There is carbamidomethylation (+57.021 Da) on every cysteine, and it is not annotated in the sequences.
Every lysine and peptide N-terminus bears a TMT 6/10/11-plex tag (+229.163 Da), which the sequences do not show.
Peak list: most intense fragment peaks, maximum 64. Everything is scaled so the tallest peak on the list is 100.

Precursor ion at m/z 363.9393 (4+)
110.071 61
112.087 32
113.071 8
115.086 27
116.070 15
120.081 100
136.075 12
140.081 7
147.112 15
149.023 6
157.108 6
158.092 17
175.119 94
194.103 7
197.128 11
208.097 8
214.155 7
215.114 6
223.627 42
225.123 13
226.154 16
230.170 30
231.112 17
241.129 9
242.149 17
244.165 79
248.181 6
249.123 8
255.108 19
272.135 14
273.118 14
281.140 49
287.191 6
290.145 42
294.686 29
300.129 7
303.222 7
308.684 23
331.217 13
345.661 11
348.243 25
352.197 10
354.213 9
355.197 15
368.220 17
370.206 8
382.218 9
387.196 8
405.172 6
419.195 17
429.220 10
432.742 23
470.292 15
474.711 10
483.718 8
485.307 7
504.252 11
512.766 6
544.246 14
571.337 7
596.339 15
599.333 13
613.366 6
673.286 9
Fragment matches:
- 175.119: y1
- 290.145: y2
- 223.627: y3 2+
- 281.140: y4 2+
- 345.661: y5 2+
- 419.195: y6 2+
- 483.718: y7 2+
- 331.217: b1
- 244.165: b2 2+
- 308.684: b3 2+
- 382.218: b4 2+
- 504.252: b6 2+
- 157.108: y1-H2O
- 158.092: y1-NH3
- 272.135: y2-H2O
- 273.118: y2-NH3
- 429.220: y3-NH3
- 215.114: y3-NH3 2+
- 544.246: y4-NH3
- 673.286: y5-NH3
- 474.711: y7-H2O 2+
- 470.292: b2-NH3
- 599.333: b3-NH3
- 303.222: a1
- 112.087: Imm-R-NH3
- 120.081: Imm-F
- 230.170: tag ion
Top hit: TREFEDRDR (0.99)
Calculated mass: 1451.7320 Da
Error: -2.7 ppm
Explained intensity: 58%
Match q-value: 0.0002
Protein: Core-binding factor subunit beta (CBFB, Q13951)
Protein positions: 150-158
Species: Homo sapiens
Measured neutral mass: 1451.728 Da
Residues whose order the peaks leave open: none

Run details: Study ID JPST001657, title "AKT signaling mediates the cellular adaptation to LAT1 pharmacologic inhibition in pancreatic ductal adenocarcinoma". Origin (species): Homo sapiens. Cell lysates digested, labelled with tandem mass tags, phosphopeptides enriched by immobilized metal affinity chromatography (stepwise elution fractions); LC-MS/MS on a Q Exactive with MS2-based TMT quantitation. Conditions of this sample: strain: MIA PaCa-2; material: cells. Proteolytic enzyme: trypsin. Instrument used: Q Exactive.